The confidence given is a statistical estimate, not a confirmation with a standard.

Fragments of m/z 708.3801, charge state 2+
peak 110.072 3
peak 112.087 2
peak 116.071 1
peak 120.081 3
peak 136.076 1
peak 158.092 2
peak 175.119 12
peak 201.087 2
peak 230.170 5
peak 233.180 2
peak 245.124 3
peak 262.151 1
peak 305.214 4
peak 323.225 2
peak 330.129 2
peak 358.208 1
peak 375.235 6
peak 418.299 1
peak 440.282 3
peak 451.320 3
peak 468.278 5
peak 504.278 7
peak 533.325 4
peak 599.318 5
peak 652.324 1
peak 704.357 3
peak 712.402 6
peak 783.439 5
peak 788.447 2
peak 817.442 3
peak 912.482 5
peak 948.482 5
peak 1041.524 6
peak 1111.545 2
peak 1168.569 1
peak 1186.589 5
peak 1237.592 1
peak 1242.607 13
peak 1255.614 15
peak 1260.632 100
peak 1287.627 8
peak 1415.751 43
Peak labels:
immonium R-NH3: 112.09
immonium Y: 136.08
y1-NH3: 158.09
y1: 175.12
y2-NH3: 245.12
y2: 262.15
intact tag: 305.21
int(AEE): 330.13
y3-NH3: 358.21
y3: 375.24
a1: 440.28
b1: 468.28
y4: 504.28
b2: 599.32
y6: 704.36
b3: 712.40
b4: 783.44
y7: 817.44
b5: 912.48
y8: 948.48
b6: 1041.52
p: 1415.75
Leading candidate: (+304.21)-YMIAEELSR (99%)
PTMs: a TMTpro tag on the N-terminus; Chemical formula: C56[13C]7H103N13[15N]2O19S; Calculated mass: 1414.7451 Da; Matched intensity: 42%; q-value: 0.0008; Protein match: Titin (TTN, A0A9F5I8Y1); Measured neutral mass: 1414.746 Da; Order not fixed by the main ion series: none

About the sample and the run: Species sampled: Python bivittatus. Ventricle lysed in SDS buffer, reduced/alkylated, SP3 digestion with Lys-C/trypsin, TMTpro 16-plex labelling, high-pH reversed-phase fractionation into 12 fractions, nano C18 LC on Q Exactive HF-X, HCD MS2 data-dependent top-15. The sample: material: heart ventricle tissue; mixed: pooled feeding timepoints (TMT multiplex). Proteolytic enzyme: trypsin. What were the spectra measured on? Q Exactive HF-X. Fragment m/z values are singly charged equivalents where a charge could be assigned, and as recorded otherwise.